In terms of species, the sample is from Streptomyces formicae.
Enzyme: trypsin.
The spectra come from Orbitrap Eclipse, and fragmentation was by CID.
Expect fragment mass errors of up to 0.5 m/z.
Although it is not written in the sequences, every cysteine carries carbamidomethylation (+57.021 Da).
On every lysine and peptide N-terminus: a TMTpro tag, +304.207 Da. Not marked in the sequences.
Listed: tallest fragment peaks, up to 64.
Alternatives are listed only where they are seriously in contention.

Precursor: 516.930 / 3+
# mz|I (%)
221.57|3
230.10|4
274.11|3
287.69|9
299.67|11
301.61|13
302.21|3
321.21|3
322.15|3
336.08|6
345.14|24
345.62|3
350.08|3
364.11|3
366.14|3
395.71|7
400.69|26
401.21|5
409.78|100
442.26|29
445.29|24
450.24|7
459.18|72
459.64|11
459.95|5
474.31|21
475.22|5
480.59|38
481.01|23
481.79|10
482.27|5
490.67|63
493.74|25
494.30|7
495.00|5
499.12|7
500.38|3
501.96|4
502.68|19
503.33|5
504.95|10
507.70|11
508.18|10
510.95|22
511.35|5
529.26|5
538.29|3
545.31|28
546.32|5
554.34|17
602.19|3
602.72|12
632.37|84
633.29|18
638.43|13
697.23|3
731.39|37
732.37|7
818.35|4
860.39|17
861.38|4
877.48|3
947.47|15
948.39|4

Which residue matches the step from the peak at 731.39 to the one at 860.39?
The observed gap, 129.00, agrees with the residue mass of glutamate (E), 129.04.

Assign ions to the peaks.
[(274.11, "y2"), (545.31, "y5"), (632.37, "y6"), (731.39, "y7"), (366.14, "y7++"), (860.39, "y8"), (947.47, "y9"), (554.34, "y10++"), (442.26, "b1"), (301.61, "b2++"), (818.35, "b4"), (409.78, "b4++"), (459.18, "b5++"), (502.68, "b6++"), (538.29, "b7++"), (602.72, "b8++"), (638.43, "b9++"), (493.74, "b6-H2O++"), (345.14, "y3 or b3++"), (474.31, "y4 or y9++"), (510.95, "p-H2O+++"), (546.32, "y5 M+1"), (633.29, "y6 M+1"), (732.37, "y7 M+1"), (861.38, "y8 M+1"), (948.39, "y9 M+1")]

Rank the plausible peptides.
HCSEVSAEAVR
Posterior probability: 99%

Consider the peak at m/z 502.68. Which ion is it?
The identity of the m/z 502.68 peak is b6++: the first 6 residues (HCSEVS), charge 2+.

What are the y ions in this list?
y2, y5, y6, y7, y8, y9 and y10.

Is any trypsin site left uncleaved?
None present.